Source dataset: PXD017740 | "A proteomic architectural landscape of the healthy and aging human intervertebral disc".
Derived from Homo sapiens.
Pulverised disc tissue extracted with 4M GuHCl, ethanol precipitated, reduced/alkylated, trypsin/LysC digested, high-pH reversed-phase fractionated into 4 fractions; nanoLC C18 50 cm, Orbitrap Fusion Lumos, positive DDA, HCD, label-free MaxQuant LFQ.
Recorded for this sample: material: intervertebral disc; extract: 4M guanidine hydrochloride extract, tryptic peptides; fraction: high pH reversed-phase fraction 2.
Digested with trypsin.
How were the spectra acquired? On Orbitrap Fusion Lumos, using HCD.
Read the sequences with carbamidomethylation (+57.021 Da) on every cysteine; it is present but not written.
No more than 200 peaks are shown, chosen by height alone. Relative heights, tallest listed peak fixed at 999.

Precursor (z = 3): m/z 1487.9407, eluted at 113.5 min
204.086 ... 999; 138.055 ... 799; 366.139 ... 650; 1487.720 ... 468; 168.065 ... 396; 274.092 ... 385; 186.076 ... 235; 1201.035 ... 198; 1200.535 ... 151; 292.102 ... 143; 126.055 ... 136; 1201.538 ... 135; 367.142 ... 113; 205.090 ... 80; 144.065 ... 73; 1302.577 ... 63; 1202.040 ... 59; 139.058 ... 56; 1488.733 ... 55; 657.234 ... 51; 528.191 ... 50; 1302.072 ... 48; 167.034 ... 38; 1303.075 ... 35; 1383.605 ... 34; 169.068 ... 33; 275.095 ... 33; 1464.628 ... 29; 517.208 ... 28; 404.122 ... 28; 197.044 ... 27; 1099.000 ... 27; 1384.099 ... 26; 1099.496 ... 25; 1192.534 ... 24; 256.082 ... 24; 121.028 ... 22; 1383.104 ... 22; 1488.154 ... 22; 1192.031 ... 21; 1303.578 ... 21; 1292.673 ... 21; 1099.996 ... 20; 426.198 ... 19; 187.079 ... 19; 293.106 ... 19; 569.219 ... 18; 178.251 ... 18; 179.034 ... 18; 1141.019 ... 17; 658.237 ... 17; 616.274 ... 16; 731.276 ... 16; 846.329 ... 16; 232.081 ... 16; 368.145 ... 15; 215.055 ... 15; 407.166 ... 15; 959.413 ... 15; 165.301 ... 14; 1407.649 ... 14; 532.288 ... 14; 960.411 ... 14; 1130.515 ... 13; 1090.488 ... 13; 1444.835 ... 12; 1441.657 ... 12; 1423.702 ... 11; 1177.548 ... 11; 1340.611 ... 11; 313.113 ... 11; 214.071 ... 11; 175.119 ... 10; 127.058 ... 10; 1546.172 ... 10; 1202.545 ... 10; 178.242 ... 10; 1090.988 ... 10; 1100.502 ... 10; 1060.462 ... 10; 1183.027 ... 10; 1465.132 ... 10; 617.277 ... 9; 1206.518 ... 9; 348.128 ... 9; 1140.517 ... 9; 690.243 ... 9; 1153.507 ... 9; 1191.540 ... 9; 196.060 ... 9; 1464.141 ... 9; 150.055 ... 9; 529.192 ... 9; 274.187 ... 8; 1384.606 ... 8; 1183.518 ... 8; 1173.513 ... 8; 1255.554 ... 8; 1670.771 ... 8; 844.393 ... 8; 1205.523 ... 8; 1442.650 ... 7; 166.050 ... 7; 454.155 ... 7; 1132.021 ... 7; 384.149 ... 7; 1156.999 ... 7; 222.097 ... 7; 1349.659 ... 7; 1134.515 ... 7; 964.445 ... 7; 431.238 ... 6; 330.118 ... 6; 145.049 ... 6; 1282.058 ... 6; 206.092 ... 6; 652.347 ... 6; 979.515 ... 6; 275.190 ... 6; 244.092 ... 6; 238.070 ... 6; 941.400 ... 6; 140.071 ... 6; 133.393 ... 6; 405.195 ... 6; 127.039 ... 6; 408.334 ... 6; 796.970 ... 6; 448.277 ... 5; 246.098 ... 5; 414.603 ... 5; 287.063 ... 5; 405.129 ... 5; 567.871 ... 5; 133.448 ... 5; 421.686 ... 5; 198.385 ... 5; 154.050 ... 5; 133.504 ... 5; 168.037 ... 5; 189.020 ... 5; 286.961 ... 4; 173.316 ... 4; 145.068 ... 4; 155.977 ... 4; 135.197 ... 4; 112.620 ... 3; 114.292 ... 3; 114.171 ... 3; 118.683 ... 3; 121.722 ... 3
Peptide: DQCIVDDITYNVNDTFHK with an N-glycan of about 2264 Da, composition not settled, taking the precursor as the M+1 isotope peak [90%]
Marked peaks: 204.086 [oxonium HexNAc]; 138.055 [oxonium HexNAc fragment]; 366.139 [oxonium HexHexNAc]; 168.065 [oxonium HexNAc-2H2O]; 186.076 [oxonium HexNAc-H2O]; 1201.035 [Y1^2+ M+1]; 1200.535 [Y1^2+]; 1201.538 [Y1^2+ M+2]; 367.142 [oxonium HexHexNAc M+1]; 205.090 [oxonium HexNAc M+1]; 144.065 [oxonium HexNAc fragment]; 1302.577 [Y2^2+ M+1]; 1202.040 [Y1^2+ M+3]; 139.058 [oxonium HexNAc fragment M+1]; 528.191 [oxonium Hex2HexNAc]; 1302.072 [Y2^2+]; 1303.075 [Y2^2+ M+2]; 1383.605 [Y3^2+ M+1]; 169.068 [oxonium HexNAc-2H2O M+1]; 517.208 [b4]; 404.122 [b3]; 1099.000 [Y0^2+]; 1384.099 [Y3^2+ M+2]; 1099.496 [Y0^2+ M+1]; 1383.104 [Y3^2+]; 1303.578 [Y2^2+ M+3]; 1099.996 [Y0^2+ M+2]; 187.079 [oxonium HexNAc-H2O M+1]; 616.274 [b5]; 846.329 [b7]; 368.145 [oxonium HexHexNAc M+2]; 959.413 [b8]; 532.288 [y4]; 960.411 [b8 M+1]; 1100.502 [Y0^2+ M+3]; 617.277 [b5 M+1]; 529.192 [oxonium Hex2HexNAc M+1]; 1384.606 [Y3^2+ M+3]; 206.092 [oxonium HexNAc M+2]; 405.129 [b3 M+1]; 145.068 [oxonium HexNAc fragment M+1]